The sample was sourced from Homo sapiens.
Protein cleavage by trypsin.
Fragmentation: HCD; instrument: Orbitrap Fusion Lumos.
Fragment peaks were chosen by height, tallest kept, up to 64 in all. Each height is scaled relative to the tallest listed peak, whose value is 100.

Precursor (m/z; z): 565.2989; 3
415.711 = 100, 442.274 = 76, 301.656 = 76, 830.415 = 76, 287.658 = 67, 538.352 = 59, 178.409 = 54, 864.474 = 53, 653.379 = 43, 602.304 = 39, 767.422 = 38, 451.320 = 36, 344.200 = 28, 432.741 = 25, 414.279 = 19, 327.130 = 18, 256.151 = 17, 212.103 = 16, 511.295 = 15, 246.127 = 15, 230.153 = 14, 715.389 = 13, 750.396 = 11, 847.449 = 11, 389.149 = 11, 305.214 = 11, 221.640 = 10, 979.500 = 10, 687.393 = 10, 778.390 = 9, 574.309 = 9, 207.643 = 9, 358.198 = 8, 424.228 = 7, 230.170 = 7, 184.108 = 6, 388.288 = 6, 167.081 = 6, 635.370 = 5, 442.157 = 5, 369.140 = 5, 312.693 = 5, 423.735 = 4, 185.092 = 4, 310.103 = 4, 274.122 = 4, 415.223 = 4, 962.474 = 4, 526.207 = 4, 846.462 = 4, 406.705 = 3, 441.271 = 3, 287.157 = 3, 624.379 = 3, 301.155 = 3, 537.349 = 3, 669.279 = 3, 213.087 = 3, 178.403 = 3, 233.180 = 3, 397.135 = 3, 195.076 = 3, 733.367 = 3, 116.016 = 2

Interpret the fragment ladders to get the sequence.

Precursor m/z = 565.2989, charge = 3+, neutral mass = 1692.875 Da.

With water plus a proton (19.018) as the starting point, the y ladder from the C-terminus reads:
y1 451.320: +432.302 = K(+304.21)
y2 538.352: +87.032 = S
y3 653.379: +115.027 = D
y4 767.422: +114.043 = N
y5 864.474: +97.052 = P
y6 979.500: +115.026 = D
Last y ion to whole peptide (MH+): 714.38 = unidentified residues

b ions in order from the N-terminus, measured from a proton (1.007):
b1 442.274: +441.267 = H with the terminal +304.21
b2 602.304: +160.030 = C(+57.02)
b3 715.389: +113.085 = L/I
b4 830.415: +115.026 = D

The assignment is (+304.21)-HC(+57.02)IDPNDSK(+304.21), and calculation gives its mass as 1692.875 Da. The mass differences alone cannot distinguish L from I.

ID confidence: confident
Annotated peaks: 184.108 (PN-CO internal); 185.092 (DP-CO internal); 212.103 (PN internal); 213.087 (DP internal); 221.640 (b1^2); 246.127 (C(+57.02)I-CO internal); 274.122 (C(+57.02)I internal); 301.656 (b2^2); 305.214 (cleaved tag); 327.130 (DPN internal); 358.198 (b3^2); 389.149 (C(+57.02)ID internal); 406.705 (b4-H2O^2); 414.279 (a1); 415.711 (b4^2); 423.735 (y5-H2O^2); 424.228 (y5-NH3^2); 432.741 (y5^2); 442.157 (DPND internal); 442.274 (b1); 451.320 (y1); 538.352 (y2); 574.309 (a2); 602.304 (b2); 635.370 (y3-H2O); 653.379 (y3); 687.393 (a3); 715.389 (b3); 750.396 (y4-NH3); 767.422 (y4); 830.415 (b4); 846.462 (y5-H2O); 847.449 (y5-NH3); 864.474 (y5); 962.474 (y6-NH3); 979.500 (y6)